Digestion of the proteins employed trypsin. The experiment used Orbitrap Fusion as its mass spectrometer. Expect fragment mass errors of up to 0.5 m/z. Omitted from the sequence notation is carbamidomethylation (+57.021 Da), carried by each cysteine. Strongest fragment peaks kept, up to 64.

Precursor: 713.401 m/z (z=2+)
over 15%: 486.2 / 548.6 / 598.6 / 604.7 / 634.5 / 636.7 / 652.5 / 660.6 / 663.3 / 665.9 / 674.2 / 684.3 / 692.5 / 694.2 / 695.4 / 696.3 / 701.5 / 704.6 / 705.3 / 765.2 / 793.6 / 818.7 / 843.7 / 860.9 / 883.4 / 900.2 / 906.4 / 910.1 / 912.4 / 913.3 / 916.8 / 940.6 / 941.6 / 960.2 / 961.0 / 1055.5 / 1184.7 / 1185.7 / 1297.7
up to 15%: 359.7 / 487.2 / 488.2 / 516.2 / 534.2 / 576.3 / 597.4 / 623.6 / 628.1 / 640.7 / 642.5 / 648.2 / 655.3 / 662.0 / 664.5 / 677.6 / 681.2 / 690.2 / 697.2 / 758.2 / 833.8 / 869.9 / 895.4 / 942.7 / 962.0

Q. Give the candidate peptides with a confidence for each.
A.
* KIEDPELLEAIR, 99%

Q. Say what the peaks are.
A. 940.6 (y8), 486.2 (b4), 704.6 (parent-H2O++), 1184.7 (y10), 1297.7 (y11), 1055.5 (y9), 843.7 (y7), 488.2 (y4), 487.2 (b4 iso1)